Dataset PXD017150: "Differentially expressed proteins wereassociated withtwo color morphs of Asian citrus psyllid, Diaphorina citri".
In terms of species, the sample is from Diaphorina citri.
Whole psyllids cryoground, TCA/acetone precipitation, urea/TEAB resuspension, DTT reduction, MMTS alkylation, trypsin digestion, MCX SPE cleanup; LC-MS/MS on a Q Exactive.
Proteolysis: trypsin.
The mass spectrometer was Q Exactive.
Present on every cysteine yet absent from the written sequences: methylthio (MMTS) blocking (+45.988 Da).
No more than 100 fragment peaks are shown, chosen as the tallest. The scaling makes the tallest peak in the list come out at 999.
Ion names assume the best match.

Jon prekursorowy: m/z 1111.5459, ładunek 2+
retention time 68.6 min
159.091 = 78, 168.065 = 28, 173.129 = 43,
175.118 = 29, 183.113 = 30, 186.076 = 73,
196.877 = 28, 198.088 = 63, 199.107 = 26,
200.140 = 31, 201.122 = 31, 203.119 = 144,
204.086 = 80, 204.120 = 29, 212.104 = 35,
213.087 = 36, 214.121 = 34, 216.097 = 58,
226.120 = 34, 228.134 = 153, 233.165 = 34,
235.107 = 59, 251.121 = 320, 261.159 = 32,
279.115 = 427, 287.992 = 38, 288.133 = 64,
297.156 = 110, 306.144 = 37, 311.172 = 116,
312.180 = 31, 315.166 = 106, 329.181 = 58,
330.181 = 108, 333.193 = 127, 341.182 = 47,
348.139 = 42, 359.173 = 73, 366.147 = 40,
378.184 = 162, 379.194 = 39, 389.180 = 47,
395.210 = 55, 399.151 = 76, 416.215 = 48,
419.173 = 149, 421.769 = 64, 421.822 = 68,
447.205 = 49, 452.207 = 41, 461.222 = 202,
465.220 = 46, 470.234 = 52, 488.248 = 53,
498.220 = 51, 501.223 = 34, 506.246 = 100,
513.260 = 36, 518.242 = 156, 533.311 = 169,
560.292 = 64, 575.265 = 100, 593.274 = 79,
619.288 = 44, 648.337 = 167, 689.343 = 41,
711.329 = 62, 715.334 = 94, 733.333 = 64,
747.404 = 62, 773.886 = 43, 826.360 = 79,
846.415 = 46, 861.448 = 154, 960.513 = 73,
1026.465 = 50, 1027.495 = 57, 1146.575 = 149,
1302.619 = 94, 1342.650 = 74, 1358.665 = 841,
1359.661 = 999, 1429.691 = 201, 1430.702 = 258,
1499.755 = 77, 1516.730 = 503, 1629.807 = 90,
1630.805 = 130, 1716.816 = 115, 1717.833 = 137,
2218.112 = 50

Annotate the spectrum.
imm W 159.09 | internal-SI-CO 173.13 | internal-SI-H2O 183.11 | internal-QS-H2O 198.09 | internal-VQ-CO 200.14 | internal-SI 201.12 | internal-PD 213.09 | internal-QS 216.10 | internal-VQ 228.13 | a2 251.12 | b2 279.12 | internal-VQS-H2O 297.16 | internal-QSI-H2O 311.17 | internal-VQS 315.17 | internal-QSI 329.18 | y2 333.19 | internal-MVQ 359.17 | b3 378.18 | internal-PDGE 399.15 | internal-QSIS 416.22 | internal-PDGEV 498.22 | b4 506.25 | y4 533.31 | b5-H2O 575.27 | b5 593.27 | y5 648.34 | b6-NH3 689.34 | y6 747.40 | b8-H2O 846.42 | y7 861.45 | y8 960.51 | y10 1146.58 | y12 1358.67 | y12 M+1 1359.66 | y13 1429.69 | y13 M+1 1430.70 | y14 1516.73 | y15 1629.81 | y15 M+1 1630.81 | y16 1716.82 | y16 M+1 1717.83

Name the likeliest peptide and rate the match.
FMVQSISAPDGEVNVDSLWK [99%]